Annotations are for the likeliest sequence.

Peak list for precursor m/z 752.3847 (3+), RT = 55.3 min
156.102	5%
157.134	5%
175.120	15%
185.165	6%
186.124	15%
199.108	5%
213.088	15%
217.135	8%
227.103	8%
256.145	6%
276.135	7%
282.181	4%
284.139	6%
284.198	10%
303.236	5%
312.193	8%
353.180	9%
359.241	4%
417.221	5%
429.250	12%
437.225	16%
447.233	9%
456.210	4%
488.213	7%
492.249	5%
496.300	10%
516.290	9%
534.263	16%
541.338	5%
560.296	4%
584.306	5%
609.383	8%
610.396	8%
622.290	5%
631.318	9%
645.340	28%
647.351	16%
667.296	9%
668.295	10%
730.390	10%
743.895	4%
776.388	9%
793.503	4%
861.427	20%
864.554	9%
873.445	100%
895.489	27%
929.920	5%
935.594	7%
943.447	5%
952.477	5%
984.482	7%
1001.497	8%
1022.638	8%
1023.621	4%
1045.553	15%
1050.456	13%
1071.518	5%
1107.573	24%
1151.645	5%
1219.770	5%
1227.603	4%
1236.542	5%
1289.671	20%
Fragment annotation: none
Candidates, best first: no peptide assigned
Observed mass: 2254.132 Da

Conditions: Sample species: Homo sapiens. Conditions of this sample: strain: U2OS; material: cells (histone gel bands from total extract). enzyme=trypsin. Spectra from Q Exactive HF, fragmentation method HCD.